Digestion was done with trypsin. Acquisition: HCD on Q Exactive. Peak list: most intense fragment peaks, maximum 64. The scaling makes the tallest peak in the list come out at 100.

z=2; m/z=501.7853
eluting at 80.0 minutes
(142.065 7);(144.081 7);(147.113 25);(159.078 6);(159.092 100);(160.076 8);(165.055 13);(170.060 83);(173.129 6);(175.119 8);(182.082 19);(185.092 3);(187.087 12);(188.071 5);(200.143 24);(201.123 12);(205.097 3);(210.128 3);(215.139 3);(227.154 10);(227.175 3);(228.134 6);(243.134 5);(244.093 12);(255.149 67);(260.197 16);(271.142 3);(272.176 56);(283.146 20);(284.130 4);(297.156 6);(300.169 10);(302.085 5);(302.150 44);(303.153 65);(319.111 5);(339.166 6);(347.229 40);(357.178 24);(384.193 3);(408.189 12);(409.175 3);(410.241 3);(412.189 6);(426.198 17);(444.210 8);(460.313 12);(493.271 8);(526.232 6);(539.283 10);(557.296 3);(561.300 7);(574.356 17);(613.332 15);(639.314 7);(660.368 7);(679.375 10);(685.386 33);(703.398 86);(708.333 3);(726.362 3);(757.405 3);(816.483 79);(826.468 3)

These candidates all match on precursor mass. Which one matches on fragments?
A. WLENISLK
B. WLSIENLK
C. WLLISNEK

Choose A, WLENISLK. Matching b and y ions: 8 for A, 5 for B and 4 for C.

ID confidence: very strong, 99%
Peaks accounted for:
| m/z | ion |
|---|---|
| 147.11 | y1 |
| 159.09 | immonium W |
| 173.13 | internal IS-CO |
| 201.12 | internal IS |
| 215.14 | internal LE-CO |
| 228.13 | internal NI |
| 243.13 | internal LE |
| 244.09 | internal EN |
| 260.20 | y2 |
| 272.18 | a2 |
| 300.17 | b2 |
| 339.17 | internal LEN-H2O |
| 347.23 | y3 |
| 357.18 | internal LEN |
| 444.21 | internal ENIS |
| 460.31 | y4 |
| 493.27 | p-NH3 2+ |
| 526.23 | b4-NH3 |
| 574.36 | y5 |
| 639.31 | b5-NH3 |
| 685.39 | y6-H2O |
| 703.40 | y6 |
| 816.48 | y7 |